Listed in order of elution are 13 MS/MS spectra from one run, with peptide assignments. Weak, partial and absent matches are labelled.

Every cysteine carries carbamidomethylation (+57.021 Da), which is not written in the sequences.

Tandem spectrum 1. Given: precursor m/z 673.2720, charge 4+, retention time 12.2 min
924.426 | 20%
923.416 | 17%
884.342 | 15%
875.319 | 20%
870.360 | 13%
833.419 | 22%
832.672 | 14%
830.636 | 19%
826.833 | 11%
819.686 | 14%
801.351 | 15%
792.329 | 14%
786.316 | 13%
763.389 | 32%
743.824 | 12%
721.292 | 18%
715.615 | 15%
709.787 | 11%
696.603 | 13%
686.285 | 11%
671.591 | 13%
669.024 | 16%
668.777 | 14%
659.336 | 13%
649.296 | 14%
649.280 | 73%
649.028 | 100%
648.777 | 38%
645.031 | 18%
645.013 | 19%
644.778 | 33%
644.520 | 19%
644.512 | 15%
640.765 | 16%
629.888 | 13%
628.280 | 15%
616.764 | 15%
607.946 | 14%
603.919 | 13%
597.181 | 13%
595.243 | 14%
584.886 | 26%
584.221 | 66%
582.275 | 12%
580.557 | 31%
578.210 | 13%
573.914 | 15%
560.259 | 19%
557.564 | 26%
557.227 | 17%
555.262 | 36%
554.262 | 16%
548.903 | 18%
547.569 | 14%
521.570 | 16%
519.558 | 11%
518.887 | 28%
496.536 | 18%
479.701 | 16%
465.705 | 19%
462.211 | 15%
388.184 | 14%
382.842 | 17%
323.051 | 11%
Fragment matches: y8 at 763.389, y9 at 923.416, y9++ at 462.211, y11++ at 554.262, y24+++ at 832.672, b9++ at 479.701, b17++ at 884.342, y7-NH3 at 659.336, b17-H2O++ at 875.319, p-H3PO4++++ at 648.777, p-H2O++++ at 668.777, p-NH3++++ at 669.024, p-H3PO4++++ isotope at 649.028, p-H3PO4++++ 2nd isotope at 649.280, y9 isotope at 924.426
Interpretation: HGPSSSHMHNTGADS(ph)PSCSNGVASTK [0.40]

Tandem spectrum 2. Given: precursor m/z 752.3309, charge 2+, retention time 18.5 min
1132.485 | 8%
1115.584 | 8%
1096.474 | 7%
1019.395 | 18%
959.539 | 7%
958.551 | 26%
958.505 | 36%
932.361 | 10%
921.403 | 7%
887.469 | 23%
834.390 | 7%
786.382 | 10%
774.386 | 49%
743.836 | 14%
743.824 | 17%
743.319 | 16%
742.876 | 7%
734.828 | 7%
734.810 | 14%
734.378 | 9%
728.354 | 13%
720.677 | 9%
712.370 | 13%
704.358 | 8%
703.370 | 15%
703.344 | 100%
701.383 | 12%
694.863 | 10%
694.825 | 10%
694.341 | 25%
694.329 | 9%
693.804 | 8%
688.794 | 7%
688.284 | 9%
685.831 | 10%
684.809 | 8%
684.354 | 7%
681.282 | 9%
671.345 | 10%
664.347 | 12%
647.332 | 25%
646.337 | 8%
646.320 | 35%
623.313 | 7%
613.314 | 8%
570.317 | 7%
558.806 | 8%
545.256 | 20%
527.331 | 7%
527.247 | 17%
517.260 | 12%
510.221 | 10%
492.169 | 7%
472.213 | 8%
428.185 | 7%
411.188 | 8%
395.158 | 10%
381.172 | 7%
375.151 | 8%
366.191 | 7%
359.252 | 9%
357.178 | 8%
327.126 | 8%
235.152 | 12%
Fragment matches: y8 at 932.361, y9 at 1019.395, y10 at 1132.485, y12++ at 688.284, y8-H3PO4 at 834.390, b7-H3PO4 at 728.354, b8-H2O at 921.403, p-H3PO4++ at 703.344, p-H2O++ at 743.319, p-NH3++ at 743.824, int(QDL) at 357.178
Interpretation: KQDLSSS(ph)LTDDSK [0.30] / KQDLSSSLTDDS(ph)K [0.20] / KQDLSS(ph)SLTDDSK [0.15] / KQDLSSSLT(ph)DDSK [0.15]

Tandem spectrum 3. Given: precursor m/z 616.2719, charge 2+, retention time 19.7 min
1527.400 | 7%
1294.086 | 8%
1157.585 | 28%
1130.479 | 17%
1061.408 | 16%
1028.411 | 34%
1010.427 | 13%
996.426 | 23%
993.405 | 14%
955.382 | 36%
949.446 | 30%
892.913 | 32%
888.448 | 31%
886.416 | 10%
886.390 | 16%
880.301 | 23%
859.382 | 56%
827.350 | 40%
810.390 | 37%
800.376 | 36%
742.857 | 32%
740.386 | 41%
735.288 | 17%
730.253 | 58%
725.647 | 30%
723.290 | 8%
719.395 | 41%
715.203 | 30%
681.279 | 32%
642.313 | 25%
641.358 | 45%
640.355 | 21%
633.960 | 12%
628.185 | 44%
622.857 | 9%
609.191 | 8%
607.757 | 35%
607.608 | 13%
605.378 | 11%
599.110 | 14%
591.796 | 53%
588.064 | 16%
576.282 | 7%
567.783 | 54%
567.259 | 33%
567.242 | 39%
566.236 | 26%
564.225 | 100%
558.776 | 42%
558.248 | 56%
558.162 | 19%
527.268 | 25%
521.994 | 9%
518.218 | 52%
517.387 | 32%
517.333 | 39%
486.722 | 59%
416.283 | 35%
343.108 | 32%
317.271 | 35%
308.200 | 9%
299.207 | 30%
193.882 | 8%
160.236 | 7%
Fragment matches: y5 at 517.333, y7 at 719.395, y8 at 886.390, b5 at 628.185, b6 at 715.203, b9 at 1028.411, y3-H2O at 299.207, p-NH3++ at 607.757
Interpretation: GKCS(ph)DSSLLGK [0.85]

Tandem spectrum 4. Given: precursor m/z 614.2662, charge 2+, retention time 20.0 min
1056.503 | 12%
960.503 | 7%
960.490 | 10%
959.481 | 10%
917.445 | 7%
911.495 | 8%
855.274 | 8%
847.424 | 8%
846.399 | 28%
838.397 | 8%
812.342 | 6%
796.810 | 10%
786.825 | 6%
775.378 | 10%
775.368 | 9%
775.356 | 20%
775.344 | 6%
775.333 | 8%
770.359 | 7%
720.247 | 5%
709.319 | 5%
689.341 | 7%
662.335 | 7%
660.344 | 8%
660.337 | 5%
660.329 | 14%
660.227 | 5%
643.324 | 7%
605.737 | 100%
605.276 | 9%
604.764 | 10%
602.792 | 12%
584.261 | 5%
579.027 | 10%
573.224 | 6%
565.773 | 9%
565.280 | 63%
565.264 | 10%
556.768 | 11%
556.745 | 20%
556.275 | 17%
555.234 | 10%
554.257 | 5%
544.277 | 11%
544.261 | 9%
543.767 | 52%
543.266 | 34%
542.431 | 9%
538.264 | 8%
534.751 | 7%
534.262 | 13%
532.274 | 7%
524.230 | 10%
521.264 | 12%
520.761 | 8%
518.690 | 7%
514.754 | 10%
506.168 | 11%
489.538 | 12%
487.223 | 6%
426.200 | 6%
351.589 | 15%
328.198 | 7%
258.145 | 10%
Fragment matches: y4 at 532.274, y5 at 660.329, y6 at 775.356, y7 at 846.399, y8 at 959.481, y9-H3PO4++ at 514.754, y9-NH3++ at 555.234, p-H3PO4++ at 565.280, y8 isotope at 960.490
Interpretation: TS(ph)LADQEEVR [0.85] / T(ph)SLADQEEVR [0.10]

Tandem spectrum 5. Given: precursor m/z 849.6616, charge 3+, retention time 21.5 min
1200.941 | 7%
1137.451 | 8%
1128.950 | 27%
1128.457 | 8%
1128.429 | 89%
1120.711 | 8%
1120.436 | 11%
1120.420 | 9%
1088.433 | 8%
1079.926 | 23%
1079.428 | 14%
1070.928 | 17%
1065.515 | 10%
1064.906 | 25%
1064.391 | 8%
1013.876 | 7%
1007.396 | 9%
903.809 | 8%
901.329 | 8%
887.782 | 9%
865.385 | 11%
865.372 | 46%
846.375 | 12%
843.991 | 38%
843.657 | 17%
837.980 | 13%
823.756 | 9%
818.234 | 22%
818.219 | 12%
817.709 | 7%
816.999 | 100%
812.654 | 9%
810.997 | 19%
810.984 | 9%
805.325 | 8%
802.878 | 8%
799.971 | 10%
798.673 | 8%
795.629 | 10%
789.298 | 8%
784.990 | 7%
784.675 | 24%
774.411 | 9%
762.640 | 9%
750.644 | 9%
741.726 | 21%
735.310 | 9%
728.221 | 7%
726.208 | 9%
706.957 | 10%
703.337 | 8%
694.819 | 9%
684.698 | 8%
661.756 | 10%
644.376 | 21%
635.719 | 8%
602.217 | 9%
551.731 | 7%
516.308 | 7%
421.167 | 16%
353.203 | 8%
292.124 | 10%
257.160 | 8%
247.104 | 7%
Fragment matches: y4 at 516.308, y5 at 644.376, y8 at 1065.515, y13++ at 865.372, y17++ at 1128.429, b2 at 292.124, b3 at 421.167, b6 at 818.219, b11++ at 741.726, b13++ at 887.782, b18++ at 1200.941, y2-H2O at 257.160, y11-H3PO4++ at 703.337, y17-H3PO4++ at 1079.428, b9-H3PO4++ at 551.731, p-H3PO4+++ at 816.999, p-H2O+++ at 843.657, p-NH3+++ at 843.991, y17-H3PO4++ isotope at 1079.926
Interpretation: YQEDS(ph)DPERS(ph)DYEEQQLQK [0.95]

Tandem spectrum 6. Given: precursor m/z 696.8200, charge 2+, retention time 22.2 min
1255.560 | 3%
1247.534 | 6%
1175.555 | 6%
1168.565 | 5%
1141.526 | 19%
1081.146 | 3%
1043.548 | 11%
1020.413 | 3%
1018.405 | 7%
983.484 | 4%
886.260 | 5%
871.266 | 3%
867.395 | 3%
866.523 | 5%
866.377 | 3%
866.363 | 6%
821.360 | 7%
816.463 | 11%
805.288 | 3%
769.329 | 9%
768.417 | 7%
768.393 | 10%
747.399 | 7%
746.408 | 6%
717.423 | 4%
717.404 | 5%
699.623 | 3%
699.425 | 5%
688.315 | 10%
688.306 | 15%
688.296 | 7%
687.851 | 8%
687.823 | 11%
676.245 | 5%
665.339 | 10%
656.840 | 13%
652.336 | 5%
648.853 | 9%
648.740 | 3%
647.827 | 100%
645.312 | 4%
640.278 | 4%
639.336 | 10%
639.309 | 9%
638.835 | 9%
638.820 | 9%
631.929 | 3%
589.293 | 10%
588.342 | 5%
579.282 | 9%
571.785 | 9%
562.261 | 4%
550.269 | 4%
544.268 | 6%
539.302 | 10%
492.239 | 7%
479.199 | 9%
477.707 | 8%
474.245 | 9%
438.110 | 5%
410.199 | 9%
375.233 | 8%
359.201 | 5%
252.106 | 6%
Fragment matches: y3 at 375.233, y5 at 588.342, y6++ at 359.201, y7 at 816.463, y8++ at 492.239, y10 at 1141.526, y11 at 1255.560, b2 at 252.106, b6 at 676.245, b7 at 805.288, b9 at 1018.405, y10-H3PO4 at 1043.548, y10-H2O++ at 562.261, b5-H3PO4 at 479.199, b8-H3PO4 at 821.360, p-H3PO4++ at 647.827, p-H2O++ at 687.823, p-NH3++ at 688.306
Interpretation: HNSAS(ph)VENVSLR [0.60] / HNS(ph)ASVENVSLR [0.40]

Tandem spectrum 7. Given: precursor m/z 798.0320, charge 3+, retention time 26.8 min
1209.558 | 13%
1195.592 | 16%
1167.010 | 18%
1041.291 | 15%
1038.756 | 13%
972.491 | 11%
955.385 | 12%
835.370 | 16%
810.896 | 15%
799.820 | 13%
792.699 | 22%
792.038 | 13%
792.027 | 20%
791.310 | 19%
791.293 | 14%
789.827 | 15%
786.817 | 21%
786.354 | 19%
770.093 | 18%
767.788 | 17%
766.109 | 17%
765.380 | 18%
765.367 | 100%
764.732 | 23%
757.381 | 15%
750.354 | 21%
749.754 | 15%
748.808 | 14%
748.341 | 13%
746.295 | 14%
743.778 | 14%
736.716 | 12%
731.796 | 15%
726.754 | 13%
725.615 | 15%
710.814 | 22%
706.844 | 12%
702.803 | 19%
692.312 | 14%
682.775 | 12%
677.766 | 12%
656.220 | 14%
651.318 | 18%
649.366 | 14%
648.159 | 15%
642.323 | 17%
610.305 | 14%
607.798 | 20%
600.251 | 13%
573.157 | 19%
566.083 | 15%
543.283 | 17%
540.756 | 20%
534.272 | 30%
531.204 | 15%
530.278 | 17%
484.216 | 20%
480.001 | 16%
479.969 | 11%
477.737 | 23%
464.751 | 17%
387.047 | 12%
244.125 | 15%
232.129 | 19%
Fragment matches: y5 at 610.305, y12++ at 710.814, b7 at 757.381, b9 at 972.491, b10++ at 543.283, b11++ at 607.798, b12++ at 651.318, y2-NH3 at 244.125, y10-H3PO4++ at 540.756, y11-H3PO4 at 1209.558, b9-H2O++ at 477.737, b10-H2O++ at 534.272, b12-H2O++ at 642.323, b13-NH3++ at 706.844, b14-NH3++ at 750.354, p-H3PO4+++ at 765.367, p-H2O+++ at 792.027
Interpretation: RLDSDAVNTIESQSVS(ph)PDHNK [0.75] / RLDSDAVNTIESQS(ph)VSPDHNK [0.10]

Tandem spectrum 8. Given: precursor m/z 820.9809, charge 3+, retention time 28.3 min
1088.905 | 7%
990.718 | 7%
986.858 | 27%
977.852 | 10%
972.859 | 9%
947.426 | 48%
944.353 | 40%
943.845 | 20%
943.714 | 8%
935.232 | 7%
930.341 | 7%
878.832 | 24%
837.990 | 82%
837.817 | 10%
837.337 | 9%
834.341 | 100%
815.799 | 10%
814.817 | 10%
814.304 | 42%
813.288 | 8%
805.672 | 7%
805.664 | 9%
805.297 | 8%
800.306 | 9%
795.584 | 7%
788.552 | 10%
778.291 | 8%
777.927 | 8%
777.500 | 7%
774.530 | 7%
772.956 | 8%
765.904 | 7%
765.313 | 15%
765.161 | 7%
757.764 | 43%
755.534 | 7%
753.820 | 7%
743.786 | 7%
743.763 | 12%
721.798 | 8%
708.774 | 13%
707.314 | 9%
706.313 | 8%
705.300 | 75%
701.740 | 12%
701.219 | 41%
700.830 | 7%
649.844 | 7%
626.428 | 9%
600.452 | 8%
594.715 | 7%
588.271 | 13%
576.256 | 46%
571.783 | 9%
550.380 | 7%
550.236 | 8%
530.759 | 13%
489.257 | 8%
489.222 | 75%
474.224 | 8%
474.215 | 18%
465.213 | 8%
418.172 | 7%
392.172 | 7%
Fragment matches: y3 at 392.172, y4 at 489.222, y5 at 576.256, y6 at 705.300, y7 at 834.341, y8 at 947.426, y8++ at 474.215, y9++ at 530.759, y10++ at 588.271, y13++ at 753.820, b11++ at 701.219, b12++ at 757.764, b13++ at 814.304, b14++ at 878.832, b16++ at 986.858, y8-H2O++ at 465.213, b10-H3PO4++ at 594.715, b12-H3PO4++ at 708.774, b13-H3PO4++ at 765.313, b13-H2O++ at 805.297, b16-H2O++ at 977.852
Interpretation: EREDES(ph)EDESDILEESPCGR [0.85]

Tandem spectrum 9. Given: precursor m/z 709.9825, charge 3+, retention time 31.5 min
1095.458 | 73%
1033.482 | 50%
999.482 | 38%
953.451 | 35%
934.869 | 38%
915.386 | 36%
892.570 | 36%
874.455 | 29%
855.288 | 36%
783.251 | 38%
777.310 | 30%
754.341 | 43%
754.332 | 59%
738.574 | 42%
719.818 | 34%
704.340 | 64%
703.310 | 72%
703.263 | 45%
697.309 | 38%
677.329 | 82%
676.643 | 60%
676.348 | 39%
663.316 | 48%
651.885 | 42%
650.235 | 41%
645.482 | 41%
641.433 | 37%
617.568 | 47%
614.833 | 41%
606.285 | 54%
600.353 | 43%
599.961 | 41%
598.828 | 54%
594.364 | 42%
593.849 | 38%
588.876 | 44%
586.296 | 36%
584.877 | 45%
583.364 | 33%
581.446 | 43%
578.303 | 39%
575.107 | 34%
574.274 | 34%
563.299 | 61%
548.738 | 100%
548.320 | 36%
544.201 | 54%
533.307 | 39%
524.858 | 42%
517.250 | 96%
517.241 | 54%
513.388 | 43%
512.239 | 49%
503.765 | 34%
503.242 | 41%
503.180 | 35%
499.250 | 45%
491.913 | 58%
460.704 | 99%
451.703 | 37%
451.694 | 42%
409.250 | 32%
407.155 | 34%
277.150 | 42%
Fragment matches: y4 at 544.201, y6 at 754.341, y9 at 1095.458, b5 at 574.274, b8++ at 460.704, b9 at 1033.482, b9++ at 517.250, y9-H3PO4++ at 499.250, y12-H2O++ at 703.310, b8-H2O++ at 451.703, p-H3PO4+++ at 677.329
Interpretation: AHVEHMQSLPEDPLETS(ph)K [0.70] / AHVEHMQSLPEDPLET(ph)SK [0.20]

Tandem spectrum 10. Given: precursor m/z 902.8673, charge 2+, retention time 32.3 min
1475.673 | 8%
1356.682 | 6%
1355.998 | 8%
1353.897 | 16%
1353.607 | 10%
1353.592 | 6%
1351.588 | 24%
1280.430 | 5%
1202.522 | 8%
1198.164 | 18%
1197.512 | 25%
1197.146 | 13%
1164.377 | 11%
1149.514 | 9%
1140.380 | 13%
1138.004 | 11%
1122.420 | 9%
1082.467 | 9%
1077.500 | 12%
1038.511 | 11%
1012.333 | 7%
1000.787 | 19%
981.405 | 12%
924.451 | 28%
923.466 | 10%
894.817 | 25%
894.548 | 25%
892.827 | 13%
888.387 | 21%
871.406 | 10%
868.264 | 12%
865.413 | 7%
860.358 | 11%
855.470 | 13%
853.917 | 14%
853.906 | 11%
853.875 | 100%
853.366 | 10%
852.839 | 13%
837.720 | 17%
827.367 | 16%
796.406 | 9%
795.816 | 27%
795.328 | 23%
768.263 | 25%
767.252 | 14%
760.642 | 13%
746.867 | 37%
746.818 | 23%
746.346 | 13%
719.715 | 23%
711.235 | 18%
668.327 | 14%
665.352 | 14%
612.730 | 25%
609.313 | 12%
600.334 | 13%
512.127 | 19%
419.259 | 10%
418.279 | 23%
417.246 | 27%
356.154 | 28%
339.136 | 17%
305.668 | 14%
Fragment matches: y3 at 417.246, y5 at 665.352, y11 at 1351.588, y13++ at 795.328, b7 at 767.252, b10 at 1140.380, y9-H2O at 1149.514, y13-H3PO4++ at 746.346, b4-H3PO4 at 356.154, p-H3PO4++ at 853.875
Interpretation: SQAS(ph)PSEDEETFELR [0.70] / S(ph)QASPSEDEETFELR [0.20]

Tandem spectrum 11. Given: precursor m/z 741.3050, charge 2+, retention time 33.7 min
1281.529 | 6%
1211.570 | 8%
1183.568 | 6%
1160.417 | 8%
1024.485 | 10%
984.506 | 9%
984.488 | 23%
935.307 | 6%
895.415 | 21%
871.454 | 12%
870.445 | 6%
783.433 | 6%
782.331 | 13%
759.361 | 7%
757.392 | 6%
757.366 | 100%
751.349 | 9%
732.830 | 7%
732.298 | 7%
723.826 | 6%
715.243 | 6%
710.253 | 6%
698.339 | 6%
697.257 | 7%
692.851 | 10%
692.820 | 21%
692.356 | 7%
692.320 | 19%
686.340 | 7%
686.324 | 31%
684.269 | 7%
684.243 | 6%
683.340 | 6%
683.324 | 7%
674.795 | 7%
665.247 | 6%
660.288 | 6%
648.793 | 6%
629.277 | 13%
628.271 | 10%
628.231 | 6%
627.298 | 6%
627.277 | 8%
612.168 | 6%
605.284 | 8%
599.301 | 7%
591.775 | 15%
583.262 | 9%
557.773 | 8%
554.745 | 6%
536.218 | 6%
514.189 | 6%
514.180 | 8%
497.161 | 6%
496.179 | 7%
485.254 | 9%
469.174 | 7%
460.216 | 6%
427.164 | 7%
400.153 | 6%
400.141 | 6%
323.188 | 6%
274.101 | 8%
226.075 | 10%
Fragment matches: y3 at 485.254, y4 at 599.301, y5 at 686.324, y6 at 757.366, y7 at 870.445, y8 at 984.488, b5 at 612.168, b10 at 1160.417, y10-H3PO4++ at 591.775, y11-H3PO4++ at 648.793, b4-H3PO4 at 400.141, b5-H3PO4 at 514.189, b6-H3PO4 at 627.277, p-H3PO4++ at 692.320, p-H2O++ at 732.298, p-H3PO4++ isotope at 692.820
Interpretation: SNS(ph)ENIASNYFR [0.85] / S(ph)NSENIASNYFR [0.15]

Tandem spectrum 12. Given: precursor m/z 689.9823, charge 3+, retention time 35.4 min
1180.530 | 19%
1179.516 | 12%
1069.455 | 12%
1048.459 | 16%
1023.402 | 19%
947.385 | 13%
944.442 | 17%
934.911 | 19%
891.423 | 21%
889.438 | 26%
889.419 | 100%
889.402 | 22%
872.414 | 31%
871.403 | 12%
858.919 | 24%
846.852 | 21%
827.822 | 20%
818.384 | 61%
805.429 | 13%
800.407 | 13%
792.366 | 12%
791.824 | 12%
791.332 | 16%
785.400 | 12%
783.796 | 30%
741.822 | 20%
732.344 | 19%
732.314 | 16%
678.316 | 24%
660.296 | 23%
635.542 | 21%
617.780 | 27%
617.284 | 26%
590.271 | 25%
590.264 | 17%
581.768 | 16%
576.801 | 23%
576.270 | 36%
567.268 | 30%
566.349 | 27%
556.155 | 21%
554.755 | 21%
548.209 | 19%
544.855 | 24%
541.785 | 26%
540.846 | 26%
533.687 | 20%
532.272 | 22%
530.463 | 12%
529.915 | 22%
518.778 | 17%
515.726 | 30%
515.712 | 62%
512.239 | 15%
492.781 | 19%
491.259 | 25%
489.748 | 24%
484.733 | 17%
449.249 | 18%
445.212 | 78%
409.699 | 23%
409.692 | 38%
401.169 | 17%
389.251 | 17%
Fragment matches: y3 at 389.251, y6 at 818.384, y6++ at 409.692, y7 at 889.419, y7++ at 445.212, y16++ at 934.911, b7 at 791.332, b11 at 1179.516, b11++ at 590.271, y7-H2O at 871.403, b5-NH3 at 548.209, b9-H2O at 947.385, b10-H3PO4++ at 484.733, b12-H3PO4++ at 576.801, b12-NH3++ at 617.284, b13-H2O++ at 660.296, b14-H3PO4++ at 741.822, int(PESS) at 401.169, int(PTPES) at 512.239
Interpretation: AKS(ph)PTPESSTIASY(ph)VTLR [0.45] / AKSPT(ph)PESSTIASY(ph)VTLR [0.40]

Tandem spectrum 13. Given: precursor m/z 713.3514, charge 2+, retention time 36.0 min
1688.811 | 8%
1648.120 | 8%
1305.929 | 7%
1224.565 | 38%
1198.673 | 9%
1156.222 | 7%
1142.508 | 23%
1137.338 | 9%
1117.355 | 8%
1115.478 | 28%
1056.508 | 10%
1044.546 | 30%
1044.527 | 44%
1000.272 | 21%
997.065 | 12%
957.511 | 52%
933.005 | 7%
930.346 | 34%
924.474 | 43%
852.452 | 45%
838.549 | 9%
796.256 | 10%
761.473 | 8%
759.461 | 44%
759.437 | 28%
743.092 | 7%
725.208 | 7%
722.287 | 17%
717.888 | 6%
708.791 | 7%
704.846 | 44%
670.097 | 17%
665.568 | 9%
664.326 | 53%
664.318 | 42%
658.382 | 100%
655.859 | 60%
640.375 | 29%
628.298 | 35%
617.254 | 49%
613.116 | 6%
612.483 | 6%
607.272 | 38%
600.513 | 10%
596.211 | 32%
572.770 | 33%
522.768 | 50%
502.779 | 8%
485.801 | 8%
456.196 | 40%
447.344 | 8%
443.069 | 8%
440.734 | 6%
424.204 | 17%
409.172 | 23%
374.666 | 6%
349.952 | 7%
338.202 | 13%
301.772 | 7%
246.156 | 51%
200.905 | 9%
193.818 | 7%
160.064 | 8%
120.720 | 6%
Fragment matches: y2 at 246.156, y6 at 658.382, y7 at 759.437, y10 at 1142.508, y11++ at 628.298, y6-H2O at 640.375, y10-H3PO4 at 1044.527, y10-H3PO4++ at 522.768, p-NH3++ at 704.846
Interpretation: VALSS(ph)ETEVALAR [0.95]

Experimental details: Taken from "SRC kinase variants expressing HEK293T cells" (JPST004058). Biological source: Homo sapiens. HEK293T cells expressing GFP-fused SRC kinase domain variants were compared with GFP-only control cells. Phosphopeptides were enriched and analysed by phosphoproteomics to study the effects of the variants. Lysate digested with EasyPep Mini kit; phosphopeptides enriched with High-Select TiO2 kit; LC-MS/MS. Sample details: strain: HEK293T; material: cell lysate; extract: TiO2 phosphopeptide enrichment. Digestion protease: trypsin.